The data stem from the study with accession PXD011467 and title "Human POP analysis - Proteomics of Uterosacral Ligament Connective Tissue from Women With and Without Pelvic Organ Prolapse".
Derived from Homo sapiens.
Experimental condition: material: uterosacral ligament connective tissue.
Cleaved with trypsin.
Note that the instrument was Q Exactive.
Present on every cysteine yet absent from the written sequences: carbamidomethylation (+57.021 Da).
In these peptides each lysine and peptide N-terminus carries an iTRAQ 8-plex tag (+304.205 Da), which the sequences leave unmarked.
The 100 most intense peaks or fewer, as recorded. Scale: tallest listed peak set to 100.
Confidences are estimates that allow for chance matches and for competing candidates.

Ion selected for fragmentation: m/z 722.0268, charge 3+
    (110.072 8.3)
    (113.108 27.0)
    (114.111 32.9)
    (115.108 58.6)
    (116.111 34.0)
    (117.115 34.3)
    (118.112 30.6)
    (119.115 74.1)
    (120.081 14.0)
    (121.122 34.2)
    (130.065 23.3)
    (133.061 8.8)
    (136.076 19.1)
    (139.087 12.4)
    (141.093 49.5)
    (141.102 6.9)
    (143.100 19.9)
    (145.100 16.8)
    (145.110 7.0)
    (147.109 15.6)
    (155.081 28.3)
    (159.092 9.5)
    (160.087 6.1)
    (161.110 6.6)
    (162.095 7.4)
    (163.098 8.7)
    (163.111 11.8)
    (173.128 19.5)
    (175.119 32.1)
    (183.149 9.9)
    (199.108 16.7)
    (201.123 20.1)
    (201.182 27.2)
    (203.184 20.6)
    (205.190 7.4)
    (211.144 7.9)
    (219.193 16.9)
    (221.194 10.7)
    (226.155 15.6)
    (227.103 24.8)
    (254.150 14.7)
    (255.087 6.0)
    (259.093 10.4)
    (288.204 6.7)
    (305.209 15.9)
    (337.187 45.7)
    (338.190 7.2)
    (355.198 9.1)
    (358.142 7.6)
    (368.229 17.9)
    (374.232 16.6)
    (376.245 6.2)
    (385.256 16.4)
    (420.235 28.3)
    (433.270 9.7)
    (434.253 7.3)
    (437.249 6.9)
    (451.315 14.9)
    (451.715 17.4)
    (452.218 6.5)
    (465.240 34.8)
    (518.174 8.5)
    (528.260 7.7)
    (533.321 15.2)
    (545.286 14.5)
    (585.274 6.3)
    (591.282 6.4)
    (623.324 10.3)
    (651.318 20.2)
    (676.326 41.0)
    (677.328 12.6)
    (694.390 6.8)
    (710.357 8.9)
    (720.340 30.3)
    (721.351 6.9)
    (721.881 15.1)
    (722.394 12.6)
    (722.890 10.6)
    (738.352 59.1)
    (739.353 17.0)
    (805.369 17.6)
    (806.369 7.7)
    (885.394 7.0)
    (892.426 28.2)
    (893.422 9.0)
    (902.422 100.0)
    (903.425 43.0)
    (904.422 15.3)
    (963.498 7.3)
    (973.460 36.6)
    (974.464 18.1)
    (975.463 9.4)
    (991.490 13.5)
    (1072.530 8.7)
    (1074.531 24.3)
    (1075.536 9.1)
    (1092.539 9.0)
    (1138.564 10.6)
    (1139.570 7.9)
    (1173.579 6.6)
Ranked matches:
1. CWSPGVTVAPEMCPIR (0.99)
Mods: only the fixed ones
Elemental formula: C87[13C]7H150N25[15N]O26S3
Monoisotopic mass: 2163.0582 Da
Mass error: +0.2 ppm
Cleavages seen: 14 of 15
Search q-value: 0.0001
Organism: Homo sapiens
Precursor neutral mass: 2163.059 Da
Peaks accounted for: 175.119 y1+, 288.204 y2+, 385.256 y3+, 545.286 y4+, 676.326 y5+, 805.369 y6+, 902.422 y7+, 451.715 y7++, 973.460 y8+, 1072.530 y9+, 1173.579 y10+, 465.240 b1+, 651.318 b2+, 738.352 b3+, 892.426 b5+, 991.490 b6+, 1092.539 b7+, 368.229 y3-NH3+, 528.260 y4-NH3+, 885.394 y7-NH3+, 720.340 b3-H2O+, 1074.531 b7-H2O+, 437.249 a1+, 623.324 a2+, 710.357 a3+, 963.498 a6+, 155.081 int(PG), 173.128 int(VT-CO), 183.149 int(PI-CO), 199.108 int(PE-CO), 201.123 int(VT), 211.144 int(PI), 227.103 int(PE), 254.150 int(PGV), 355.198 int(PGVT), 358.142 int(PEM), 518.174 int(PEMC), 159.092 imm W, 113.108 reporter, 114.111 reporter, 115.108 reporter, 116.111 reporter, 117.115 reporter, 118.112 reporter, 119.115 reporter, 121.122 reporter, 452.218 y7++ iso1, 677.328 y5+ iso1, 739.353 b3+ iso1, 806.369 y6+ iso1, 893.422 b5+ iso1, 903.425 y7+ iso1, 904.422 y7+ iso2, 974.464 y8+ iso1, 975.463 y8+ iso2, 1075.536 b7-H2O+ iso1